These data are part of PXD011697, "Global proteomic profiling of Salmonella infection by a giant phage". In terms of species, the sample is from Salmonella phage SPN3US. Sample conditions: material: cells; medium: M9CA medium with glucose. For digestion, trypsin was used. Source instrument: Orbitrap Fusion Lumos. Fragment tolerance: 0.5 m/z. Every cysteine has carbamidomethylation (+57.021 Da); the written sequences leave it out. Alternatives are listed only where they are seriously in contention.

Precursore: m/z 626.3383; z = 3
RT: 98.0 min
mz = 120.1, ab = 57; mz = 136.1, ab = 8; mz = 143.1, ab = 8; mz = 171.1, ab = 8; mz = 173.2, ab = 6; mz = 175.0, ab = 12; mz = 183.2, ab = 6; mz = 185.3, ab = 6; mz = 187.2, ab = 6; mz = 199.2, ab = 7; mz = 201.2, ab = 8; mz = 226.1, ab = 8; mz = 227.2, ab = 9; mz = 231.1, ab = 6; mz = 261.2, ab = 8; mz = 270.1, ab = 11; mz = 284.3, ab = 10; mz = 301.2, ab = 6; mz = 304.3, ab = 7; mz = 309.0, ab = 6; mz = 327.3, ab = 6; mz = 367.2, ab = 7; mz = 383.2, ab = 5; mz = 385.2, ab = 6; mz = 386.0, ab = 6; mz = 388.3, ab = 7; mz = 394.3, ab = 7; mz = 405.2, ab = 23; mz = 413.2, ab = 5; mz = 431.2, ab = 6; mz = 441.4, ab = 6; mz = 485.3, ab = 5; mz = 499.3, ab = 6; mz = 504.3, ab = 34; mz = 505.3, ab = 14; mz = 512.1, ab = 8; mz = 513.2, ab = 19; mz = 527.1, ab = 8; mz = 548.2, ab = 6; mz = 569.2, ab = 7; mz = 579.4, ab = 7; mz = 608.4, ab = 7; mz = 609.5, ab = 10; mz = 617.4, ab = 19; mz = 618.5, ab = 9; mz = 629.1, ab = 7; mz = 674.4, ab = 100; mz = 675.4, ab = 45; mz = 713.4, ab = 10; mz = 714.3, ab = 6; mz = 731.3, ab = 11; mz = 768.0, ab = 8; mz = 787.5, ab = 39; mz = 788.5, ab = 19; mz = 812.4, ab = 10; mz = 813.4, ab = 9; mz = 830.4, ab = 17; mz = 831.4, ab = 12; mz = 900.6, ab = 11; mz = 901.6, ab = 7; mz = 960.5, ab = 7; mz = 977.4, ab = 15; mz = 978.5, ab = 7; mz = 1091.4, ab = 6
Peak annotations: 674.4 y_6; 120.1 Imm-F; 675.4 y_6+i; 787.5 y_7; 504.3 y_4; 405.2 y_3; 617.4 y_5; 830.4 b_8; 977.4 b_9; 505.3 y_4+i; 175.0 y_1; 900.6 y_8; 731.3 b_7; 713.4 b_7-H2O; 812.4 b_8-H2O; 618.5 y_5+i; 201.2 b_2; 901.6 y_8+i; 388.3 y_3-NH3; 394.3 y_7^2; 978.5 b_9+i; 173.2 a_2; 431.2 b_4; 183.2 b_2-H2O; 413.2 b_4-H2O
Suggested sequence: VTTENGEVFLLGLVTER - confident
Modifications: none; Formula: C83H137N21O28; Precursor mass error: -0.6 ppm; Residues the ladder does not order: V1-T2, T3-E4, N5-E7, T15-E16